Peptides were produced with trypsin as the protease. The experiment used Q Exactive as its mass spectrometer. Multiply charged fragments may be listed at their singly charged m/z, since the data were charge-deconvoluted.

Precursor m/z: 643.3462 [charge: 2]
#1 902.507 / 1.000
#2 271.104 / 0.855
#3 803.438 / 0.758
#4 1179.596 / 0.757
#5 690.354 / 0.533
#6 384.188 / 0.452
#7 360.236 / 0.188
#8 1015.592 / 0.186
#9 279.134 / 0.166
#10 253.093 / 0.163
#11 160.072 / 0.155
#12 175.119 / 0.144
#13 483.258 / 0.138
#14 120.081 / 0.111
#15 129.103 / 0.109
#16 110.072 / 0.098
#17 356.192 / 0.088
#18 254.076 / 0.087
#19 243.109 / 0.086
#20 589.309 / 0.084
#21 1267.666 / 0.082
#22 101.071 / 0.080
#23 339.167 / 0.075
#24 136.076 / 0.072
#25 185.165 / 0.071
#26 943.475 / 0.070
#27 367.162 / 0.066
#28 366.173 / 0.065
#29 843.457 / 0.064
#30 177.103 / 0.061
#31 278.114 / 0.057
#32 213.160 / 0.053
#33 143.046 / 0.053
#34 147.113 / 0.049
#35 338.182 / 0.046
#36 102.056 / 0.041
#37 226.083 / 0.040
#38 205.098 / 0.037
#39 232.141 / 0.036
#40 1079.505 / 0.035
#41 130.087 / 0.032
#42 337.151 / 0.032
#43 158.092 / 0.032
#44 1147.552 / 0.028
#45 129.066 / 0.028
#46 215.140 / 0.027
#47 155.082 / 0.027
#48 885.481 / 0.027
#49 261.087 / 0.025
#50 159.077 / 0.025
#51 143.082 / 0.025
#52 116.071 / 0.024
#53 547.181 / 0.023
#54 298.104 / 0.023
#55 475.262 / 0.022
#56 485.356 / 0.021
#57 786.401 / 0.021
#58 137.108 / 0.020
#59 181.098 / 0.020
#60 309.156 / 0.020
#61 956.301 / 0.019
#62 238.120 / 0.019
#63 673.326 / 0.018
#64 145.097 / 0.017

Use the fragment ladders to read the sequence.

Taking the precursor at m/z 643.3462 with its charge of 2+, we get a neutral mass of 1284.678 Da.

Reading from the C-terminal end, the y series starts at water plus a proton (19.018):
y1 175.119: +156.101 = R
y2 232.141: +57.022 = G
y3 360.236: +128.095 = K
y4 475.262: +115.026 = D
y5 589.309: +114.047 = N
y6 690.354: +101.045 = T
y7 803.438: +113.084 = L/I
y8 902.507: +99.069 = V
y9 1015.592: +113.085 = L/I
Taking the last y ion from MH+ leaves 270.09 = a gap of unknown composition

b ions in order from the N-terminus, measured from a proton (1.007):
b1 143.046: +142.039 = N with the terminal +27.99
b2 271.104: +128.058 = Q
b3 384.188: +113.084 = L/I
b4 483.258: +99.070 = V

Matched to [Formyl]-NQIVITNDKGR, 1284.679 Da calc. The steps do not tell L from I, so the letters chosen there are not shown by the ladders.

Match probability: 85%
Peak assignments: 101.07 [Q immonium], 143.05 [b1], 158.09 [y1-NH3], 175.12 [y1], 185.17 [int IV-CO], 213.16 [int IV], 215.14 [int IT], 232.14 [y2], 243.11 [a2], 253.09 [b2-H2O], 254.08 [b2-NH3], 271.10 [b2], 356.19 [a3], 360.24 [y3], 367.16 [b3-NH3], 384.19 [b3], 475.26 [y4], 483.26 [b4], 589.31 [y5], 673.33 [y6-NH3], 690.35 [y6], 803.44 [y7], 885.48 [y8-NH3], 902.51 [y8], 1015.59 [y9]